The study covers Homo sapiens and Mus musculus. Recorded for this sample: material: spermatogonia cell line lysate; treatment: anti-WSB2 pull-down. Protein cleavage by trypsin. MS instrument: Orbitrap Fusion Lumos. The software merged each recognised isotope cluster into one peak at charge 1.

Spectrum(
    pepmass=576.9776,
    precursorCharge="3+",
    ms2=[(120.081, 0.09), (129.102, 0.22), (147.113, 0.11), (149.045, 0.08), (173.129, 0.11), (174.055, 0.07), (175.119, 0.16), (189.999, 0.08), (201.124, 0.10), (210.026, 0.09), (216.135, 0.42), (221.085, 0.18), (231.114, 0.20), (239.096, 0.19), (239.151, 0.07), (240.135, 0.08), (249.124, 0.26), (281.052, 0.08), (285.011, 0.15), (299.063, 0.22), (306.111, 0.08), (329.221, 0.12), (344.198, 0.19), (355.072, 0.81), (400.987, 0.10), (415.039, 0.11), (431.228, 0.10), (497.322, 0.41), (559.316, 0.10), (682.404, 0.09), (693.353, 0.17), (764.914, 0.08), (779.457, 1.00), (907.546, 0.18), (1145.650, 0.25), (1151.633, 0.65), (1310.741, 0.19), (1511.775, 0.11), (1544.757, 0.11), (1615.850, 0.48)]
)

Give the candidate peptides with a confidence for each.
LSW(diox)FQQKPGQPPKR
Certainty: fairly confident
Next best: none close

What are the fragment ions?
120.081 [imm. F], 173.129 [a(2)], 175.119 [y(1)], 201.124 [b(2)], 497.322 [y(4)], 682.404 [y(6)], 764.914 [y(12)++], 779.457 [y(7)], 907.546 [y(8)], 1310.741 [y(11)], 1511.775 [y(12)-NH3], 1615.850 [y(13)]

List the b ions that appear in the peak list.
b2.